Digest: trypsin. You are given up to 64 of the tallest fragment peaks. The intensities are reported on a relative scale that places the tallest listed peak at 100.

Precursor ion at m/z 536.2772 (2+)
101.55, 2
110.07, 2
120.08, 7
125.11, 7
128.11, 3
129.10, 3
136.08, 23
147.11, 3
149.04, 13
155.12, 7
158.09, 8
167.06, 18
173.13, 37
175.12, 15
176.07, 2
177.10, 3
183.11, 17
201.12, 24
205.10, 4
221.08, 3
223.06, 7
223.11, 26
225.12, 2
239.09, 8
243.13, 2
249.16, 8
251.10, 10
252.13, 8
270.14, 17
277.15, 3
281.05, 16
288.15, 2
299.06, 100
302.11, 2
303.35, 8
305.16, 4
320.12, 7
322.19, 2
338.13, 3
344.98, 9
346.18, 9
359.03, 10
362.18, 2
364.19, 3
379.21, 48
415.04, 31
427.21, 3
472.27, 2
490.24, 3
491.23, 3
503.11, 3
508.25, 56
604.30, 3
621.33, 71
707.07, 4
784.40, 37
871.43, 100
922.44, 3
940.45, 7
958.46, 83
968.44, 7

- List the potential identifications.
  LSSYLEGFR
Est. probability: 99%
Alternatives: none

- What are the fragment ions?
  y1 (175.12) | y2 (322.19) | y3 (379.21) | y4 (508.25) | y5 (621.33) | y6 (784.40) | y7 (871.43) | y8 (958.46) | b2 (201.12) | b3 (288.15) | y1-17 (158.09) | y2-17 (305.16) | y3-17 (362.18) | y4-18 (490.24) | y4-17 (491.23) | y5-17 (604.30) | y7-18^2 (427.21) | y8-18 (940.45) | b2-18 (183.11) | b3-18 (270.14) | a2 (173.13) | internal-GF-28 (177.10) | internal-GF (205.10) | internal-SY-28 (223.11) | internal-LE-18 (225.12) | internal-LE (243.13) | internal-YL-28 (249.16) | internal-SY (251.10) | internal-YL (277.15) | internal-SSY-18 (320.12) | internal-SSY (338.13) | internal-SYL-18 (346.18) | internal-SYL (364.19) | F immonium (120.08) | Y immonium (136.08)

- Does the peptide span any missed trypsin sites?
  Missed sites: 0.